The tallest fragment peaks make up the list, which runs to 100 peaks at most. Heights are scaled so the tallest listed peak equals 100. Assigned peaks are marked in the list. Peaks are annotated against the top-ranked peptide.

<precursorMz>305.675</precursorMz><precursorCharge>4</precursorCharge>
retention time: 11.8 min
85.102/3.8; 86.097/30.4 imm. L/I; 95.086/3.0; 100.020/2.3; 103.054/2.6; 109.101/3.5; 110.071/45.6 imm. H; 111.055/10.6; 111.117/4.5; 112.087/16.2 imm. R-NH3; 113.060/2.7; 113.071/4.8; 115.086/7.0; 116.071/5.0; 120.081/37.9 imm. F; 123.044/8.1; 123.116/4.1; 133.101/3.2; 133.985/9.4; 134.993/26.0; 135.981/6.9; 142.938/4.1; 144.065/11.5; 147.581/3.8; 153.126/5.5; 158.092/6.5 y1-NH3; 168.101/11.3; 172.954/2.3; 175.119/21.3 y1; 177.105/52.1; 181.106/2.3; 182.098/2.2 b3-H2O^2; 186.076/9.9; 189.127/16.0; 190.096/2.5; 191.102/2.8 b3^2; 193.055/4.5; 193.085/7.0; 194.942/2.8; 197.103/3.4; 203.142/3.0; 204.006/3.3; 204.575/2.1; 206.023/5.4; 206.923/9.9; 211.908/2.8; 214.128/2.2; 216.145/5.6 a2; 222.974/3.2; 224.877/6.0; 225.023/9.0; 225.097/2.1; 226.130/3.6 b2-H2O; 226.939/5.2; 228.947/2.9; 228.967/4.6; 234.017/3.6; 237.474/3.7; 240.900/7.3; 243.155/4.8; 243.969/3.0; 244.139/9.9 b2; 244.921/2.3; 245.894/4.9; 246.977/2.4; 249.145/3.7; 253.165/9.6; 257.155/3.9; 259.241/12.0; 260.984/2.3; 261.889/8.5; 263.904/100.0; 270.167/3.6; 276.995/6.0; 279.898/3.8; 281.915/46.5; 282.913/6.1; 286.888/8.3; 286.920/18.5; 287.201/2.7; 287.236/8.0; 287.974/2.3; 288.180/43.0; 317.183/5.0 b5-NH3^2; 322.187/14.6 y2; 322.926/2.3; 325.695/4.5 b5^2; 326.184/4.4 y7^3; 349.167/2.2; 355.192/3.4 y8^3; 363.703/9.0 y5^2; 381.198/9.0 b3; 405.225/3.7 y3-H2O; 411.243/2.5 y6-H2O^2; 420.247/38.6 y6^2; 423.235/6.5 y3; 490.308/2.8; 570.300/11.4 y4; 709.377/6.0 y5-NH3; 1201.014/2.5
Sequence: RSHLRFTFR
Assignment confidence: 99%
Modified residues: none; Theoretical neutral mass: 1218.6734 Da; Bond coverage: 8 of 8; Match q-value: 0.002; Protein match: Dedicator of cytokinesis protein 1 (DOCK1, Q14185); Position in protein: 506-514; Taxon: Homo sapiens; Stretches of unproven order: none

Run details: In terms of species, the sample is from Homo sapiens. Sample details: material: kidney tumour tissue; clinical group: renal cell carcinoma; extract: HLA class I immunopeptides (W6/32 immunoprecipitation); fraction: 4. No protease was added before measurement. Tandem mass spectra were obtained on Q Exactive HF.